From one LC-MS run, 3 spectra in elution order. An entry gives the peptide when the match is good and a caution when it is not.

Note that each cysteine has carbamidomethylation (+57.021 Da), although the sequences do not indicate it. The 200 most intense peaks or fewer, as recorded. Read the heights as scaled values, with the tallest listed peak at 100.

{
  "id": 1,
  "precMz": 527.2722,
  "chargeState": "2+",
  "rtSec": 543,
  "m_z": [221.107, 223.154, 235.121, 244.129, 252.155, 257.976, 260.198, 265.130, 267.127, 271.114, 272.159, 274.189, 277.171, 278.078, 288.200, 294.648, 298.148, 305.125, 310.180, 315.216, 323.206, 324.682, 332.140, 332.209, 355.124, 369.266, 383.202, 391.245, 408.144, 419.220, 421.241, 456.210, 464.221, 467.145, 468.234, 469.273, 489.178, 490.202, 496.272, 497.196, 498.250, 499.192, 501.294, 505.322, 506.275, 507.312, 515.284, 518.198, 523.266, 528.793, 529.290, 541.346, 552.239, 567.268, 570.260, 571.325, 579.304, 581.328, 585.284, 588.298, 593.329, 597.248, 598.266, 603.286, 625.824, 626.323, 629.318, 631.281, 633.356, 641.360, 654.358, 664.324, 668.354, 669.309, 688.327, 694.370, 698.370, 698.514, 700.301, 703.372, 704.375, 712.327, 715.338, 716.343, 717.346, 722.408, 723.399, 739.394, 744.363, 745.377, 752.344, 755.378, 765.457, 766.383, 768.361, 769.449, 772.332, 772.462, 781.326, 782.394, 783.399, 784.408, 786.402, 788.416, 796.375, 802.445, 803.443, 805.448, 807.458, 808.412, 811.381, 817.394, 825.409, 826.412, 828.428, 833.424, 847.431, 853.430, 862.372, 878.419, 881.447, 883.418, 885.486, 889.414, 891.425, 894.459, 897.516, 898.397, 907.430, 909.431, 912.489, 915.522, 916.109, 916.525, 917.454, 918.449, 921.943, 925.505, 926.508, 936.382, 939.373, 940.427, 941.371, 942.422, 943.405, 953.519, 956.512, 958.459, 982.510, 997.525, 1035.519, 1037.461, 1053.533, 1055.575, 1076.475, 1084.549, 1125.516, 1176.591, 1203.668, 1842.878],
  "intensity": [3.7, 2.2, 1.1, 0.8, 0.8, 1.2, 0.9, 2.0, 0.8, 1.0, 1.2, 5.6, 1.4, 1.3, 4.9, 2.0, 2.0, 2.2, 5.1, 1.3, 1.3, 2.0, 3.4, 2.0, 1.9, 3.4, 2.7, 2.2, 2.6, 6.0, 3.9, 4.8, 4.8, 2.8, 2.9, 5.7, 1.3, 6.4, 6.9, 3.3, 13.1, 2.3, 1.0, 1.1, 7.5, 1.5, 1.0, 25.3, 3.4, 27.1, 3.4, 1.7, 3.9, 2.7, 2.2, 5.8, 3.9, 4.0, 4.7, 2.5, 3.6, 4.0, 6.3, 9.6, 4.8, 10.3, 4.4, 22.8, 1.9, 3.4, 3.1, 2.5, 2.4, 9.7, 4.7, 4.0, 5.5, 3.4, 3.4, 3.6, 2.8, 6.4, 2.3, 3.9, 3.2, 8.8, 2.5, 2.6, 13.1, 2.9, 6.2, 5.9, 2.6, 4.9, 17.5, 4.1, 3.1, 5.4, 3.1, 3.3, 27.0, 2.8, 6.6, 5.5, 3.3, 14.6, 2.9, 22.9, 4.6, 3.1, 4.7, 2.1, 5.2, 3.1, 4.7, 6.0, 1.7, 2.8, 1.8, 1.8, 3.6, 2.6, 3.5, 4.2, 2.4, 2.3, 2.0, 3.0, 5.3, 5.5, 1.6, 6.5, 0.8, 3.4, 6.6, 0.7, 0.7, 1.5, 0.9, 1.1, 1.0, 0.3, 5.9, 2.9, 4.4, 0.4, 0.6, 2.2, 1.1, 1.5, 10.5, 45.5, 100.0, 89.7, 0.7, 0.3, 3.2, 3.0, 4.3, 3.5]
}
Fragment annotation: nothing assigned
Likeliest peptide: no reliable match

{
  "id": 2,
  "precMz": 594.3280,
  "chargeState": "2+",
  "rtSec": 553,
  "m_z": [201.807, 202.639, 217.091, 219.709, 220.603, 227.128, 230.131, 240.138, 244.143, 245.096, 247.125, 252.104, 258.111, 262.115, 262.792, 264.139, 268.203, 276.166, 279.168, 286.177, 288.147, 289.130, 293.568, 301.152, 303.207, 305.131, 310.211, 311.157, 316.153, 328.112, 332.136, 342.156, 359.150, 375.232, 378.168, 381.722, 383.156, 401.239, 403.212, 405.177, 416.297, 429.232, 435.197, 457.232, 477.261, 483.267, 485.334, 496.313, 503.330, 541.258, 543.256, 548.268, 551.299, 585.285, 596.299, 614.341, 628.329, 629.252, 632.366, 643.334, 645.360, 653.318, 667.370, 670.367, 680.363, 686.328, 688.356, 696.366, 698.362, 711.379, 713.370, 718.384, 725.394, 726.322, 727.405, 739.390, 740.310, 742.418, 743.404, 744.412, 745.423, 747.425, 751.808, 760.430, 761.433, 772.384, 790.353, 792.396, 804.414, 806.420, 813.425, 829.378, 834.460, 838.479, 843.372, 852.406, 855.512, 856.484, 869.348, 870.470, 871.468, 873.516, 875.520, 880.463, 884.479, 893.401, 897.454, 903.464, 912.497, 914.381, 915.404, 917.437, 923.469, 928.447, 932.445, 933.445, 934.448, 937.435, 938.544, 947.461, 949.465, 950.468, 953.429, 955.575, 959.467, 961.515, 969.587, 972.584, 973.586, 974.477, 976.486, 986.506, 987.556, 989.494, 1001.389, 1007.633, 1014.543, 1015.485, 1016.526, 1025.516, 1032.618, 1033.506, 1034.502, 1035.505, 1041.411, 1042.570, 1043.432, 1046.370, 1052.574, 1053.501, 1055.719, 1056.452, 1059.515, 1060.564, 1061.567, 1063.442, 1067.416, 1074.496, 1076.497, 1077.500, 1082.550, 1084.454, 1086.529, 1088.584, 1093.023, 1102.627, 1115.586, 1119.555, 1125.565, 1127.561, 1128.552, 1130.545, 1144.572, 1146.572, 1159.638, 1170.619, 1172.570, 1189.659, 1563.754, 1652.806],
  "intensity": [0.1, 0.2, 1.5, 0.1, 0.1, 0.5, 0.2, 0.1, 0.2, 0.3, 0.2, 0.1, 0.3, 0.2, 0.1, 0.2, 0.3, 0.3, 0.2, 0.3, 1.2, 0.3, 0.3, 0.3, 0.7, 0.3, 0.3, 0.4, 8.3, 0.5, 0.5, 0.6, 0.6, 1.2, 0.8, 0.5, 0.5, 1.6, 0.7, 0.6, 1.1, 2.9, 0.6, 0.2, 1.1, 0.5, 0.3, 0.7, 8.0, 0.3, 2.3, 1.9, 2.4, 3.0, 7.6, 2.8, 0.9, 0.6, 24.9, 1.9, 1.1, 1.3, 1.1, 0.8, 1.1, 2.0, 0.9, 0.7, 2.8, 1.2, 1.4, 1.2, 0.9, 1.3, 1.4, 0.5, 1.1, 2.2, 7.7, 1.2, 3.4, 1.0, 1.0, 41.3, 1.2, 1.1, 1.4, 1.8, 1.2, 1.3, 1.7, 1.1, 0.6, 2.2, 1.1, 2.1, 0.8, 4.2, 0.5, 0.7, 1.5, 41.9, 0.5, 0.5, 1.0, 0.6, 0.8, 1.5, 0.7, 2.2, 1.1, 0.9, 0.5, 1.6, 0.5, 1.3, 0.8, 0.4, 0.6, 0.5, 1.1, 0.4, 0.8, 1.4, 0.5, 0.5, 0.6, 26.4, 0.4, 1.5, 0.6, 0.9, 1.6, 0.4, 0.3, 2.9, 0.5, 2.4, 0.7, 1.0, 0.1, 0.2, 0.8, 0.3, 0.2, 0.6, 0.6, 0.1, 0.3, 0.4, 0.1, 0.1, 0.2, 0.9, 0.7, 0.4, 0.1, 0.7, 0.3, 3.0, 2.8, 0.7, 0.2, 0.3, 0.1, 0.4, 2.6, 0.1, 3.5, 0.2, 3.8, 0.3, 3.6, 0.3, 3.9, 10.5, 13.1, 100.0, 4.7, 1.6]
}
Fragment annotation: nothing assigned
Likeliest peptide: unassigned
Seems to contain ions of: SEVLQESIRK/2 at m/z 594.83, with 316.153 b3; 416.297 y3; 429.232 b4; 503.330 y4; 760.430 y6; 873.516 y7; 972.584 y8

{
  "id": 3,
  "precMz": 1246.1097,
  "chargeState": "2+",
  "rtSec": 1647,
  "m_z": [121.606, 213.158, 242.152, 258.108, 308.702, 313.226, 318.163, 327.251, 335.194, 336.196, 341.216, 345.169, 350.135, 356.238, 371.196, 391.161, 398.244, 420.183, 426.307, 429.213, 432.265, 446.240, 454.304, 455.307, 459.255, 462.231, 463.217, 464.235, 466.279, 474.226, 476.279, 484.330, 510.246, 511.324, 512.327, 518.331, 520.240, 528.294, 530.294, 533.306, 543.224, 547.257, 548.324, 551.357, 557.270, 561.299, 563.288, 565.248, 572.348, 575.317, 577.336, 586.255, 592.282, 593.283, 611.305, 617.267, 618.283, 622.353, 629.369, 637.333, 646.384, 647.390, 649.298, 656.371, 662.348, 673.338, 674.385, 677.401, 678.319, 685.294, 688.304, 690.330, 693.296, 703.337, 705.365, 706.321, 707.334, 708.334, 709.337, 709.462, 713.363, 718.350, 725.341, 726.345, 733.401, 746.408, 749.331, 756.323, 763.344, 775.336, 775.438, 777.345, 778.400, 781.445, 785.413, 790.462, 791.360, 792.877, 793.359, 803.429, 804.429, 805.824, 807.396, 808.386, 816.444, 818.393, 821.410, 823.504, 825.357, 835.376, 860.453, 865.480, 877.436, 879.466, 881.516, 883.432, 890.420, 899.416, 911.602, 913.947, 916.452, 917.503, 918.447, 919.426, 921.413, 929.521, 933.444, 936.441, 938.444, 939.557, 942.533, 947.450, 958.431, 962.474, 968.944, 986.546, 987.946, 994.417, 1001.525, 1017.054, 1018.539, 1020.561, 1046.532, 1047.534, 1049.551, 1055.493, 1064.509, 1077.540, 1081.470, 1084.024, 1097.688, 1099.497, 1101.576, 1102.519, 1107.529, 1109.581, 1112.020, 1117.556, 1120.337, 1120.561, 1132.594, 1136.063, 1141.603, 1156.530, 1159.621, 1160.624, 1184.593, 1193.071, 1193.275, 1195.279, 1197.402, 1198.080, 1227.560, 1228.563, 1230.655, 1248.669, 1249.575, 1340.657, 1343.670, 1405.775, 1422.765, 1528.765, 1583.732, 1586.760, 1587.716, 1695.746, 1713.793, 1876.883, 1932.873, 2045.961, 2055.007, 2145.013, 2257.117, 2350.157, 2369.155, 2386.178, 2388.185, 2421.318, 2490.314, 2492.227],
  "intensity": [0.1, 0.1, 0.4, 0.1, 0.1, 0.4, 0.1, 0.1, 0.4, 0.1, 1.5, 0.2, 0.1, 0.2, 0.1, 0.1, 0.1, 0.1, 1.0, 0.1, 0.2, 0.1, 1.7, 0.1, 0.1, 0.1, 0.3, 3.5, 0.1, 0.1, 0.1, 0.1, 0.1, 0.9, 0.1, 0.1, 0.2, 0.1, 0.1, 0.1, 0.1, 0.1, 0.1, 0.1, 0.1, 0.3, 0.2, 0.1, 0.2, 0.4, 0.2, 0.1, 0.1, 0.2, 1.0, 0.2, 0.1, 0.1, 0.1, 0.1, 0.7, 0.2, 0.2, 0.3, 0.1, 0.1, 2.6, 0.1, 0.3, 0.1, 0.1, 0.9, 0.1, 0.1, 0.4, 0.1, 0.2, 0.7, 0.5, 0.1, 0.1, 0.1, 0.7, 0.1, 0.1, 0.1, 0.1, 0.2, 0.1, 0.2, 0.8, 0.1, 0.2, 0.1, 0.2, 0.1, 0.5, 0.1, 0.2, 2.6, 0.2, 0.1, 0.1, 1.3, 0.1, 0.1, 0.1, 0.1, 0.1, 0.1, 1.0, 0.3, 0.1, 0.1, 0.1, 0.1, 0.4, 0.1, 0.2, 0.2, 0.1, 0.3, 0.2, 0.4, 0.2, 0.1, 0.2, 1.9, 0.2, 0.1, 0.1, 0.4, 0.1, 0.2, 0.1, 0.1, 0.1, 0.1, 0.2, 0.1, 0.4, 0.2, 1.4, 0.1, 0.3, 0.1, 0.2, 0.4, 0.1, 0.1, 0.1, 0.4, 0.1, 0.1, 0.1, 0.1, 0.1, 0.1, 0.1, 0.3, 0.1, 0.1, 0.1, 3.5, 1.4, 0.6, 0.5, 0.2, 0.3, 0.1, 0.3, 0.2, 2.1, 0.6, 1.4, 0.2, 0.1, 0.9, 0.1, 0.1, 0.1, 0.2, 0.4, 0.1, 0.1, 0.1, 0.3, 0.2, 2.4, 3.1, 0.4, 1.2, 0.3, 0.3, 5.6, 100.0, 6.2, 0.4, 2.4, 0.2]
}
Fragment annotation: nothing assigned
Likeliest peptide: not identified

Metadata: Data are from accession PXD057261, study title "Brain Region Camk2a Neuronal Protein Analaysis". Sample: Mus musculus. Experimental condition: extract: BONCAT-labelled protein enrichment (DBCO beads). Peptides were generated by digestion with trypsin. Instrument = timsTOF Pro.